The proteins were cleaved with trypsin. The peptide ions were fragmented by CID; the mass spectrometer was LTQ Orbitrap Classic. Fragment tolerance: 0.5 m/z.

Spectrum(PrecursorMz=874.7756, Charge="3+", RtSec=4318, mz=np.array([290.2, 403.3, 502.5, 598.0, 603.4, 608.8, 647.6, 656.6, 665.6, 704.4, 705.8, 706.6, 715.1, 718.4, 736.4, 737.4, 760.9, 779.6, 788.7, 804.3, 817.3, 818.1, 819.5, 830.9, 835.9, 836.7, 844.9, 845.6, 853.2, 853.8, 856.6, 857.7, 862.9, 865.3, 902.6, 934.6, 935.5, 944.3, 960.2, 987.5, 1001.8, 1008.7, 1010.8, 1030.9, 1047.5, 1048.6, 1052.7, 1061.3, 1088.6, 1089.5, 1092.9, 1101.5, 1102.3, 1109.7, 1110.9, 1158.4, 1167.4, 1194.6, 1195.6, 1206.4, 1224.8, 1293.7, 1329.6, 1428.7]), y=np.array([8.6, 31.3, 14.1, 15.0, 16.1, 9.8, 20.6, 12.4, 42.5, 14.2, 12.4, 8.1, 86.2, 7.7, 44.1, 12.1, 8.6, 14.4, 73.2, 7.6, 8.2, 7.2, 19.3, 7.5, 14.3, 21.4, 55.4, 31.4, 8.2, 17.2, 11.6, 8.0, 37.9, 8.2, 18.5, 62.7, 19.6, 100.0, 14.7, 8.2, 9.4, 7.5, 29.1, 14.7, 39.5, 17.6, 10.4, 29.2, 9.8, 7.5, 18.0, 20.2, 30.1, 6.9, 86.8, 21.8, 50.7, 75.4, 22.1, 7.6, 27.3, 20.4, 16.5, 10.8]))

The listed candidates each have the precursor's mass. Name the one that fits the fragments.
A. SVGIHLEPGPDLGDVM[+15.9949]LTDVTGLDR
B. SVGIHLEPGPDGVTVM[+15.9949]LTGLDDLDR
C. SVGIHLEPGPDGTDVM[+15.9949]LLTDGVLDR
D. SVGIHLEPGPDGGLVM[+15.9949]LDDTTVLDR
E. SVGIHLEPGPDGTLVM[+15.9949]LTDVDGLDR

D, peptide SVGIHLEPGPDGGLVM[+15.9949]LDDTTVLDR.

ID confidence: 0.99
Identified fragments: 944.3 -> y18++ | 1110.9 -> b22++ | 715.1 -> b15++ | 1194.6 -> y10 | 788.7 -> b16++ | 934.6 -> y8 | 844.9 -> b17++ | 1167.4 -> b23++ | 736.4 -> b7 | 665.6 -> b14++ | 1047.5 -> y9 | 403.3 -> y3 | 1061.3 -> b21++ | 1010.8 -> b20++ | 1224.8 -> b24++ | 1195.6 -> y10 isotope | 647.6 -> y11++ | 1293.7 -> y11 | 935.5 -> y8 isotope | 819.5 -> y7 | 902.6 -> b18++ | 1048.6 -> y9 isotope | 1329.6 -> b14 | 603.4 -> y5 | 598.0 -> y10++ | 960.2 -> b19++ | 779.6 -> b16-H2O++ | 835.9 -> b17-H2O++ | 656.6 -> b14-H2O++ | 737.4 -> b7 isotope | 1428.7 -> b15 | 608.8 -> b13++ | 1001.8 -> b20-H2O++ | 760.9 -> y14++ | 290.2 -> y2 | 987.5 -> b10 | 718.4 -> b7-H2O | 1008.7 -> y19++